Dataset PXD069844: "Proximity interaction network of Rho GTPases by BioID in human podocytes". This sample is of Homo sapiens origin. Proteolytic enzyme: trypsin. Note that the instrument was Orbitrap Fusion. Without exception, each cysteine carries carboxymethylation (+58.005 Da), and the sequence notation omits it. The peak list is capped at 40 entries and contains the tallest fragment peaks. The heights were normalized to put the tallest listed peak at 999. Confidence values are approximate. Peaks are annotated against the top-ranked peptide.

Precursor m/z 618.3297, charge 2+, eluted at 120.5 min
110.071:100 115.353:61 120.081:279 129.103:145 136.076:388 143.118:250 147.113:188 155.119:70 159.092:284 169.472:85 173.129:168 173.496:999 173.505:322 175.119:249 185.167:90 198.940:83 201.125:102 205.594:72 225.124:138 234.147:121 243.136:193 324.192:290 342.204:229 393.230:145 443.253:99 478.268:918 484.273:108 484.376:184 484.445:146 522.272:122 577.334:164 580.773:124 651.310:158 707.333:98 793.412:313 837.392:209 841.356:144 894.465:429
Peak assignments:
- y4+, 478.268
- y8+, 894.465
- y7+, 793.412
- b3-H2O+, 324.192
- imm(F), 120.081
- b3+, 342.204
- b2+, 243.136
- y1+, 147.113
- int TV-CO, 173.129
- y5+, 577.334
- y1-H2O+, 129.103
- b2-H2O+, 225.124
- y2+, 234.147
- int TV, 201.125
- b4+, 443.253
Best match: (fo)-ITVTSEVPFSK
Estimated confidence: high, 85%
Other contenders: none found
PTMs: formylation on the N-terminus
Chemical formula: C56H90N12O19
Precursor mass error: +0.3 ppm
Bond coverage: 7 of 10
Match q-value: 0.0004
Protein's organism: Homo sapiens
Neutral mass: 1234.645 Da